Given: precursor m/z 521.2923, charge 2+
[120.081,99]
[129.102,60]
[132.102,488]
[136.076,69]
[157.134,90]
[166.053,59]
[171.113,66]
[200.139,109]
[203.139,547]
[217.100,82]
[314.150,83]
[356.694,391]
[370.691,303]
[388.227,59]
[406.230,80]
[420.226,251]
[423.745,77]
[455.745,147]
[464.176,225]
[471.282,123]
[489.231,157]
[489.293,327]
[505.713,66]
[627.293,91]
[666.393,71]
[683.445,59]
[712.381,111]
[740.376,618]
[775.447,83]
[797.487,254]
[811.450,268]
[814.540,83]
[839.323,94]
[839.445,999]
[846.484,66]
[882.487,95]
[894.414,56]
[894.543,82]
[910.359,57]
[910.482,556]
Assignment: M[Oxidation]PPREIVAL (0.99)
Chemical formula: C46H80N12O13S | Error: +1.1 ppm | Intensity explained: 74% | Bonds covered: 6 of 8 | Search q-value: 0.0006 | Protein match: Unconventional myosin-VIIa (MYO7A, Q13402) | Location: 1675-1683
Peak assignments: y_1 at 132.102, y_2 at 203.139, y_7 at 797.487, y_8 at 894.543, b_5 at 627.293, b_5(2+) at 314.150, b_6 at 740.376, b_6(2+) at 370.691, b_7 at 839.445, b_7(2+) at 420.226, b_8 at 910.482, b_8(2+) at 455.745, b_7-CH4SO at 775.447, b_8-CH4SO at 846.484, a_2 at 217.100, a_6 at 712.381, a_7 at 811.450, a_8 at 882.487, precursor-CH4SO(2+) at 489.293, internal-VA at 171.113, internal-PREIVA at 666.393

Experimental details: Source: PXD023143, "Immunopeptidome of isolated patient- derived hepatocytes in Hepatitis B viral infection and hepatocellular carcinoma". The sample comes from Homo sapiens. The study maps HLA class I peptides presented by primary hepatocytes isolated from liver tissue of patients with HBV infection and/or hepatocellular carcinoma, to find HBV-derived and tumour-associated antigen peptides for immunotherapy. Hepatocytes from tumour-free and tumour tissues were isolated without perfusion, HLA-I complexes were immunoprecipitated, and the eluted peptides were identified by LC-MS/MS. Sample conditions: extract: HLA-I bound peptides (immunoprecipitation). Was there a digestion step? No, the peptides were measured without protease treatment. Instrument: Orbitrap Fusion Lumos (fragmentation by HCD).